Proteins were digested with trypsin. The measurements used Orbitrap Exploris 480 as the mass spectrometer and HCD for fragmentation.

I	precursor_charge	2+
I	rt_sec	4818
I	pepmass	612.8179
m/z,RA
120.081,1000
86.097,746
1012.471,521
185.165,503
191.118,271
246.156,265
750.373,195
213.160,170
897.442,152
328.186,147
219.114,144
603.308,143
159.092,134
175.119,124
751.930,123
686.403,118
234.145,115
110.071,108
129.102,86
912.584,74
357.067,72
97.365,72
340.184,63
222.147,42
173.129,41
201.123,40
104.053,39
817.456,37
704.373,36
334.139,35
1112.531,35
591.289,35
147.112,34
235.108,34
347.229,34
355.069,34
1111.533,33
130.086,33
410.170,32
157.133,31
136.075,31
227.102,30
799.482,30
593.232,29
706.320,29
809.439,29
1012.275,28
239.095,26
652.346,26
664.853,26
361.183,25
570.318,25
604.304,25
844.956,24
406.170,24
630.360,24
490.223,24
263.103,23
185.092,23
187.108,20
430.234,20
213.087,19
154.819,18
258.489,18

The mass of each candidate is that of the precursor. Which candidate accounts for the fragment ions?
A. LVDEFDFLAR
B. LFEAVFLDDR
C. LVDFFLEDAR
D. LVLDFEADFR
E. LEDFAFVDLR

C; LVDFFLEDAR. Counting the matched b and y ions gives 8 for A, 2 for B, 11 for C, 4 for D and 2 for E.

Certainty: 99%
Fragment annotation: y1 at 175.119, y2 at 246.156, y3 at 361.183, y4 at 490.223, y5 at 603.308, y6 at 750.373, y7 at 897.442, y8 at 1012.471, y9 at 1111.533, b2 at 213.160, b3 at 328.186, a2 at 185.165, prec-17(2+) at 604.304, DF-28 internal at 235.108, DF internal at 263.103, DFF internal at 410.170, immonium L/I at 86.097, immonium F at 120.081, y9 M+1 at 1112.531